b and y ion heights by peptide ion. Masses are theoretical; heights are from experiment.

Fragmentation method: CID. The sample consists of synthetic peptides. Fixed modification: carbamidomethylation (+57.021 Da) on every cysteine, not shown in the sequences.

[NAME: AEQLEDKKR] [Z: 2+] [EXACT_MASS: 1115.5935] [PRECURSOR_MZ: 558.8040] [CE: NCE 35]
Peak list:
175.119 [16] y1+
201.087 [7] b2+
303.214 [4] y2+
329.146 [2] b3+
338.193 [3] y5++
431.309 [6] y3+
442.230 [4] b4+
458.764 [100] y7++
523.285 [62] y8++
546.336 [8] y4+
571.272 [2] b5+
675.378 [5] y5+
686.299 [4] b6+
788.462 [1] y6+
814.394 [4] b7+
916.521 [22] y7+
942.489 [18] b8+

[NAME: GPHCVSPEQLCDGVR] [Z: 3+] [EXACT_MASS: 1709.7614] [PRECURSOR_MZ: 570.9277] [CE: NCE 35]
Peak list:
175.119 [5] y1+
274.187 [4] y2+
276.123 [1] b5++
292.140 [1] b3+
303.637 [6] y5++
319.639 [2] b6++
331.209 [14] y3+
360.179 [18] y6++
368.166 [6] b7++
424.208 [16] y7++
432.687 [34] b8++
446.236 [30] y4+
452.171 [1] b4+
488.729 [5] y8++
496.716 [69] b9++
537.256 [60] y9++
551.240 [18] b5+
553.258 [89] b10++
580.772 [12] y10++
606.266 [100] y5+
630.306 [1] y11++
633.274 [24] b11++
638.271 [40] b6+
690.787 [16] b12++
710.321 [4] y12++
719.298 [67] b13++
719.350 [67] y6+
735.324 [1] b7+
768.832 [18] b14++
827.377 [1] y14++
847.409 [22] y7+
864.367 [19] b8+
976.452 [2] y8+
992.425 [10] b9+
1073.504 [2] y9+
1105.510 [4] b10+

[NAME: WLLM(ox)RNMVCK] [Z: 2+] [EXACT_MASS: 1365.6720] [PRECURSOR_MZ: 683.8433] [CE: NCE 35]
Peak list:
300.171 [18] b2+
307.143 [28] y2+
326.151 [2] y5++
404.202 [46] y6++
406.212 [13] y3+
413.255 [32] b3+
477.720 [3] y7++
481.241 [2] b7++
530.775 [5] b8++
534.262 [38] y8++
537.252 [6] y4+
560.290 [17] b4+
590.804 [20] y9++
610.790 [16] b9++
807.396 [100] y6+
830.434 [11] b6+
954.432 [20] y7+
961.475 [27] b7+
1060.543 [43] b8+
1067.516 [37] y8+
1180.600 [4] y9+
1220.574 [17] b9+

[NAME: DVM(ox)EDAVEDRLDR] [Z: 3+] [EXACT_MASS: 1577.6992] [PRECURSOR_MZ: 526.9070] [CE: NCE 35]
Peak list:
175.119 [3] y1+
215.103 [10] b2+
280.169 [1] y4++
362.138 [13] b3+
402.204 [4] y6++
403.230 [19] y3+
451.738 [4] y7++
487.257 [9] y8++
491.181 [8] b4+
544.770 [15] y9++
588.745 [9] b10++
606.208 [4] b5+
609.291 [55] y10++
645.288 [1] b11++
674.358 [7] y5+
677.245 [3] b6+
682.809 [100] y11++
702.801 [9] b12++
732.343 [5] y12++
776.313 [2] b7+
803.401 [1] y6+
905.356 [3] b8+

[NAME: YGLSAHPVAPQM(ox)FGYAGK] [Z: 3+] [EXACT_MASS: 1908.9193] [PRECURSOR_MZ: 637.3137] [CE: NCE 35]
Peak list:
204.134 [1] y2+
221.092 [6] b2+
248.132 [1] y5++
275.171 [2] y3+
315.156 [1] b6++
321.666 [1] y6++
334.176 [4] b3+
363.682 [1] b7++
395.184 [1] y7++
413.216 [2] b8++
421.208 [2] b4+
438.235 [1] y4+
448.735 [6] b9++
459.213 [1] y8++
492.245 [2] b5+
495.256 [8] y5+
497.261 [4] b10++
507.739 [100] y9++
543.258 [21] y10++
561.291 [14] b11++
592.792 [1] y11++
629.304 [11] b6+
641.318 [1] y12++
642.325 [5] y6+
708.342 [7] b13++
709.848 [5] y13++
726.357 [1] b7+
736.853 [2] b14++
745.366 [20] y14++
789.360 [92] y7+
818.385 [5] b15++
825.425 [10] b8+
896.462 [69] b9+
917.419 [3] y8+
993.515 [1] b10+
1014.471 [12] y9+
1085.508 [3] y10+
1121.574 [1] b11+
1184.577 [1] y11+
1268.609 [1] b12+
1281.630 [2] y12+
1415.678 [1] b13+
1489.726 [1] y14+

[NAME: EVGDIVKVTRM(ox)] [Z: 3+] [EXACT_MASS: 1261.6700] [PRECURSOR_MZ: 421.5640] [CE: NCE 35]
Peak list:
166.053 [3] y1+
212.105 [6] y3++
229.118 [1] b2+
261.639 [24] y4++
286.140 [1] b3+
322.154 [8] y2+
325.686 [40] y5++
375.221 [55] y6++
423.202 [10] y3+
431.763 [63] y7++
489.276 [9] y8++
514.251 [1] b5+
517.787 [100] y9++
522.270 [20] y4+
549.319 [2] b10++
567.321 [2] y10++
613.319 [1] b6+
650.365 [1] y5+

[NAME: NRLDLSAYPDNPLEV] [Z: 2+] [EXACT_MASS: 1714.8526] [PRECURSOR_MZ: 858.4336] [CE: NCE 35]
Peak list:
247.129 [1] y2+
271.151 [1] b2+
360.213 [1] y3+
384.235 [1] b3+
457.266 [7] y4+
467.243 [1] b8++
499.262 [3] b4+
515.769 [1] b9++
571.309 [2] y5+
612.346 [10] b5+
630.304 [1] b11++
678.831 [7] b12++
686.336 [1] y6+
699.378 [4] b6+
735.373 [12] b13++
770.416 [17] b7+
783.388 [77] y7+
799.894 [48] b14++
801.412 [2] y14++
933.479 [100] b8+
946.452 [15] y8+
1017.489 [3] y9+
1030.532 [1] b9+
1104.521 [4] y10+
1145.559 [4] b10+
1217.605 [1] y11+
1259.601 [15] b11+
1332.632 [1] y12+
1356.654 [4] b12+
1445.716 [1] y13+
1469.738 [12] b13+
1598.781 [1] b14+
1601.817 [1] y14+

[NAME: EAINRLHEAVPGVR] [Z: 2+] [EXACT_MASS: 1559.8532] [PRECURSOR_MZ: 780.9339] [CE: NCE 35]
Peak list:
274.187 [1] y2+
314.171 [2] b3+
331.209 [1] y3+
364.208 [1] y7++
428.214 [41] b4+
428.262 [41] y4+
482.254 [3] b8++
489.280 [1] y9++
517.773 [4] b9++
527.330 [10] y5+
567.307 [12] b10++
567.331 [12] y10++
584.315 [11] b5+
598.367 [74] y6+
615.833 [4] b11++
624.352 [5] y11++
644.344 [6] b12++
680.894 [4] y12++
693.878 [3] b13++
697.399 [6] b6+
716.413 [100] y13++
727.410 [22] y7+
834.458 [11] b7+
864.469 [24] y8+
963.501 [45] b8+
977.553 [28] y9+
1034.538 [11] b9+
1133.606 [56] b10+
1133.654 [56] y10+
1230.659 [5] b11+
1247.697 [1] y11+
1287.680 [3] b12+
1360.781 [1] y12+
1386.749 [15] b13+
1431.818 [1] y13+

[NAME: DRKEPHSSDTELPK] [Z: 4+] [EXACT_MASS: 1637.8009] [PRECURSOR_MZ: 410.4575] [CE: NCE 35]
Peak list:
122.586 [1] y2++
147.113 [8] y1+
177.096 [1] b4+++
179.128 [5] y3++
200.619 [1] b3++
209.447 [2] b5+++
244.166 [56] y2+
255.133 [1] b6+++
265.140 [4] b4++
272.135 [1] b2+
284.144 [1] b7+++
294.174 [10] y5++
313.154 [5] b8+++
313.666 [5] b5++
351.497 [36] b9+++
351.687 [36] y6++
357.250 [100] y3+
382.196 [14] b6++
385.179 [70] b10+++
395.203 [40] y7++
413.867 [2] y11+++
425.712 [1] b7++
428.193 [77] b11+++
438.719 [3] y8++
456.565 [2] y12+++
465.888 [18] b12+++
469.228 [6] b8++
486.292 [47] y4+
498.239 [2] b13+++
507.249 [1] y9++
508.599 [2] y13+++
526.741 [50] b9++
529.273 [7] b4+
555.775 [5] y10++
577.265 [52] b10++
587.340 [6] y5+
620.296 [2] y11++
626.326 [1] b5+
641.787 [65] b11++
684.344 [1] y12++
698.329 [3] b12++
702.367 [2] y6+
763.385 [1] b6+
789.399 [1] y7+
850.417 [1] b7+
876.431 [1] y8+
1052.476 [1] b9+

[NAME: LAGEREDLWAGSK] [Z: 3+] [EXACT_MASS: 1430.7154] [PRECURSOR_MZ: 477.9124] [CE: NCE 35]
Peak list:
147.113 [1] y1+
181.605 [1] y4++
185.128 [6] b2+
234.145 [1] y2+
242.150 [1] b3+
264.150 [1] b5++
274.645 [1] y5++
291.166 [1] y3+
328.672 [1] b6++
331.187 [1] y6++
362.203 [2] y4+
371.193 [1] b4+
386.185 [1] b7++
442.727 [1] b8++
453.222 [1] y8++
531.272 [1] y9++
535.767 [1] b9++
548.283 [3] y5+
571.285 [1] b10++
595.794 [1] y10++
599.796 [1] b11++
624.304 [100] y11++
643.312 [1] b12++
656.336 [1] b6+
659.823 [32] y12++
661.367 [2] y6+
771.363 [1] b7+
776.394 [1] y7+
884.447 [1] b8+
1070.526 [1] b9+

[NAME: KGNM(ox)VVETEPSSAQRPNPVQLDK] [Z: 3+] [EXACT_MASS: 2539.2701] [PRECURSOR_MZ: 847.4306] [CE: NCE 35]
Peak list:
262.140 [4] y2+
323.173 [1] b6++
350.205 [1] y6++
375.224 [12] y3+
407.227 [7] y7++
438.218 [6] b8++
503.282 [10] y4+
546.270 [9] b5+
551.266 [2] b10++
602.351 [14] y5+
633.352 [4] y11++
638.298 [4] b12++
645.339 [16] b6+
673.816 [6] b13++
699.404 [11] y6+
720.384 [4] y13++
768.910 [100] y14++
774.381 [26] b7+
815.896 [32] b15++
833.431 [7] y15++
864.423 [1] b16++
875.429 [11] b8+
883.955 [19] y16++
910.499 [18] y8+
921.444 [27] b17++
998.011 [18] y18++
1004.472 [37] b9+
1047.545 [20] y19++
1066.600 [4] y9+
1083.534 [50] b20++
1101.525 [4] b10+
1140.076 [10] b21++
1188.557 [5] b11+
1194.659 [3] y10+
1275.589 [5] b12+
1346.626 [1] b13+
1352.728 [3] y12+
1536.813 [5] y14+
1630.785 [1] b15+
1665.855 [3] y15+
1766.903 [1] y16+

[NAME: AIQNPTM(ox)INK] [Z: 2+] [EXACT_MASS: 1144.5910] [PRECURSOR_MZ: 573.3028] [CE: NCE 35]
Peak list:
185.128 [7] b2+
261.156 [8] y2+
313.187 [20] b3+
360.191 [4] y6++
374.240 [11] y3+
417.213 [1] y7++
427.230 [21] b4+
481.242 [100] y8++
521.275 [8] y4+
524.283 [3] b5+
537.784 [10] y9++
622.323 [3] y5+
625.330 [3] b6+
719.376 [52] y6+
772.366 [7] b7+
833.419 [61] y7+
885.450 [8] b8+
961.477 [18] y8+
999.493 [10] b9+

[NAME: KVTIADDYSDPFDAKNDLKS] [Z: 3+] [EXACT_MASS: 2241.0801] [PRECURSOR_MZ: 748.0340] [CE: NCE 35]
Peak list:
228.171 [2] b2+
234.145 [3] y2+
257.173 [1] b5++
329.218 [7] b3+
347.229 [20] y3+
352.701 [1] y6++
372.200 [1] b7++
388.219 [8] y7++
442.302 [6] b4+
462.256 [2] y4+
497.248 [1] b9++
513.340 [5] b5+
519.267 [2] y9++
567.793 [54] y10++
576.299 [8] y5+
603.288 [4] b11++
625.307 [9] y11++
628.366 [10] b6+
704.394 [11] y6+
734.336 [5] b13++
743.393 [1] b7+
750.354 [1] y13++
775.431 [10] y7+
807.868 [4] y14++
833.902 [2] b15++
865.381 [14] y15++
890.458 [12] y8+
906.457 [5] b8+
948.437 [100] b17++
957.442 [14] y17++
993.489 [7] b9+
1004.979 [56] b18++
1037.526 [5] y9+
1108.516 [70] b10+
1134.579 [16] y10+
1205.568 [1] b11+
1249.606 [2] y11+
1336.638 [1] y12+
1352.637 [2] b12+
1467.664 [3] b13+
1499.701 [1] y13+
1538.701 [1] b14+
1614.728 [1] y14+
1666.796 [1] b15+
1780.839 [1] b16+

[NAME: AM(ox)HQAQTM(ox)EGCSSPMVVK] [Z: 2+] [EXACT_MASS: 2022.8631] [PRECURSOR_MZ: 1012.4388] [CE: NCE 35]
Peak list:
356.139 [11] b3+
484.197 [11] b4+
573.343 [29] y5+
620.772 [18] y11++
639.239 [12] b11++
660.375 [7] y6+
735.325 [7] y13++
747.407 [23] y7+
840.318 [11] b15++
907.438 [43] y8+
931.376 [30] b8+
964.459 [78] y9+
976.920 [21] y17++
1060.419 [36] b9+
1093.502 [9] y10+
1240.537 [9] y11+
1277.471 [47] b11+
1341.585 [51] y12+
1451.535 [41] b13+
1469.643 [8] y13+
1540.680 [100] y14+
1778.697 [14] b16+